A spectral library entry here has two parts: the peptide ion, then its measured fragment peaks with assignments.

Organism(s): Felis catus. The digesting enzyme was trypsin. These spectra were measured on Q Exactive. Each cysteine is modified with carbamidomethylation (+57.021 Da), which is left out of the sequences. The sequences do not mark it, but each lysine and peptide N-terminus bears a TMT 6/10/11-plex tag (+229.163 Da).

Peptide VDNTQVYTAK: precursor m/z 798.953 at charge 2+
101.0717 26 imm Q
101.1006 26
136.0762 50 imm Y
173.1496 47
175.1190 63
175.1560 54
176.1599 56
186.1532 26
188.1595 86
229.1676 39
230.0783 27 int. DN
230.1138 32 int. TQ
230.1702 999 cleaved tag
248.1820 33
301.2086 26
301.2434 217 a1
329.2388 232 b1
346.2655 35
372.2830 26
376.2758 326 y1
414.2914 43
444.2656 449 b2
447.3135 194 y2
459.1872 15 int. DNTQ
527.3749 61
548.3613 212 y3
558.3106 133 b3
626.4457 47
631.3644 84 a4
644.4572 23
659.3558 117 b4
676.3812 49
711.4242 297 y4
743.3911 34
759.4221 87 a5
763.1439 29
769.4117 41 b5-H2O
770.3984 31
776.9410 88
782.5347 31
783.5297 97
787.4149 322 b5
789.9509 80 precursor-H2O++
790.4440 159 precursor-NH3++
800.5586 856
810.4921 120 y5
858.4849 65 a6
886.4845 234 b6
921.5304 15 y6-NH3
938.5516 69 y6
1039.5989 49 y7
1049.5447 117 b7
1106.5631 24
1132.5854 29 b8-H2O
1150.5930 56 b8
1153.6473 103 y8
1221.6299 44 b9
1239.6395 28
1268.6737 83 y9
1367.7334 30
1421.7411 28
1438.7830 106
1439.7786 150
1440.7820 186
Confidence in the match: 99%

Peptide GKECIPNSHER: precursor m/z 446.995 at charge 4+
102.0554 26 imm E
110.0717 172 imm H
116.0168 55
133.0433 77 imm C(cam)
149.0238 64
149.0450 139
150.0446 50
151.0421 25
167.0556 393
168.0556 136
169.0520 64
175.1189 114 y1
208.9527 18
212.1033 22
221.1141 24 y3++
223.0635 73
224.0641 22
225.0429 125
225.0620 13
225.0986 26
226.0435 64
227.0211 11
227.0410 33
230.1705 81 cleaved tag
248.1815 55
264.6299 23 y4++
304.1608 49 y2
308.7310 22
322.7278 60 b2++
324.9862 18
325.9871 32
326.9854 22
341.0182 37
342.0183 88
343.0153 68
343.9970 61
345.1958 23
359.0286 455
360.0290 999
361.0265 802
370.1783 25 y6++
373.2528 100
376.2757 26
386.7526 42
387.2498 261 b3++
395.7633 114
415.7777 12
421.7612 87
430.0912 48
431.0889 30
441.2194 53 y3
452.7645 31
453.2682 205
466.7627 21
467.2657 324 b4++
509.8103 117
523.8098 49 b5++
528.2552 72 y4
625.2692 23 y5-NH3
629.8533 20
642.2947 55 y5
653.2640 25
722.3222 45 y6-NH3
739.3486 119 y6
Confidence in the match: 99%

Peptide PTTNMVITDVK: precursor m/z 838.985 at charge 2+
101.1006 26
110.0718 46
120.0808 35
136.0759 35
156.1228 59
159.1332 58
173.1492 53
175.1189 49
175.1566 54
176.1597 60
186.1530 47
188.1597 104
229.1680 40
230.1704 999 cleaved tag
248.1810 72
315.2591 71
343.2551 72
359.2421 33 y1-NH3
376.2759 352 y1
428.2715 38 b2
472.7971 54
475.3443 204 y2
505.3188 109
529.3238 31 b3
618.4038 48
643.3605 66 b4
666.9111 28
691.4159 60 y4
700.5071 62
701.5196 27
731.4891 142
759.4731 33
760.4752 40
774.4027 75 b5
804.5025 55 y5
816.9673 29
829.5615 51
829.9921 35 precursor-H2O++
830.4730 29 precursor-NH3++
846.5115 41
873.4647 78 b6
903.5657 30 y6
944.5823 243
957.5402 26
975.5599 43
986.5528 43 b7
1057.6760 59
1058.6636 31
1142.7375 30
1170.7463 33
1171.7455 35
1202.6240 93 b9
1299.8013 68
1300.7814 58
1317.7992 37
1332.7917 32
1445.8927 44
1447.8219 30
1516.9344 96
1517.9407 167
1519.9419 182
1520.9426 190
1521.9264 94
1522.8678 34
Confidence in the match: 99%